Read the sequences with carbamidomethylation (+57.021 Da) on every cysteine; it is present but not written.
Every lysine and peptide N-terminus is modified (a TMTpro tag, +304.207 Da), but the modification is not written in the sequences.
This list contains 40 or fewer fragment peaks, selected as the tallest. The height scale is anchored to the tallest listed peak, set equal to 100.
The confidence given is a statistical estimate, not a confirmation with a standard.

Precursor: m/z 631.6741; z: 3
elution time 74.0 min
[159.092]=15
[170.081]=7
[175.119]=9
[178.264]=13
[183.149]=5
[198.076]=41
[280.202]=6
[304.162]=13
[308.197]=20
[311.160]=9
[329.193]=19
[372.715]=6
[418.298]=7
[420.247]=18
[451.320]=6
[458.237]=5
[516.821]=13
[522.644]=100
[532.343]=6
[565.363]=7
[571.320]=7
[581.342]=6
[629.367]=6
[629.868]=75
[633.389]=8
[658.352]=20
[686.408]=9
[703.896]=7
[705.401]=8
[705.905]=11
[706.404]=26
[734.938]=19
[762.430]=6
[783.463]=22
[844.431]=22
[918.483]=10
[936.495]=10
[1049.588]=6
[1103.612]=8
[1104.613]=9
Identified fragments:
y1 +R	175.12
y3 +PG	329.19
y4 +E	458.24
y5 +L	571.32
y6 +S	658.35
y7 +W	844.43
b1 +I	418.30
b2 +N	532.34
b3 +T	633.39
b4 +E	762.43
b6 +SS	936.50
b7 +L	1049.59
b6-H2O	918.48
imm W	159.09
Interpretation: INTESSLWSLEPGR (99%)
Precursor error: +2.1 ppm | Cleavages seen: 11 of 13 | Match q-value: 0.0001 | Protein: NudC domain-containing protein 3 (Nudcd3, Q8R1N4) | Position in protein: 248-261 | Organism: Mus musculus | Precursor neutral mass: 1892.000 Da | Residues whose order the peaks leave open: P12-G13

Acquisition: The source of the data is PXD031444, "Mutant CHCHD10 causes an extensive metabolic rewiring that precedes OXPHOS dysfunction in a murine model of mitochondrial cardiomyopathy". The sample was prepared from Mus musculus. Sample details: material: heart. Protein digestion was performed with trypsin. Note that the data were acquired on Orbitrap Fusion Lumos with HCD fragmentation.